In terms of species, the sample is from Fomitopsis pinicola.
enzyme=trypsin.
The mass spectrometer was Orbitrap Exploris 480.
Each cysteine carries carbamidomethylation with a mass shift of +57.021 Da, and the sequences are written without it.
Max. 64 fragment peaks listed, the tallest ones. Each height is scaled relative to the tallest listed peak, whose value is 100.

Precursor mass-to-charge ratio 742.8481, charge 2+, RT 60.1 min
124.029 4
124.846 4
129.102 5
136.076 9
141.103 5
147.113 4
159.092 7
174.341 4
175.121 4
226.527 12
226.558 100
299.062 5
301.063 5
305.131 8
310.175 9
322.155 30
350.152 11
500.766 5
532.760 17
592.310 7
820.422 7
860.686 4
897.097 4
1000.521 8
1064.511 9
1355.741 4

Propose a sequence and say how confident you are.
WYAPM[Oxidation]IDNPAYK
Estimated confidence: 99%

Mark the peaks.
* 129.102 = y_1-18
* 136.076 = imm Y
* 147.113 = y_1
* 159.092 = imm W
* 310.175 = y_2
* 322.155 = a_2
* 350.152 = b_2
* 532.760 = y_9^2
* 592.310 = y_5
* 820.422 = y_7
* 1064.511 = y_9

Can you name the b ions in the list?
b2.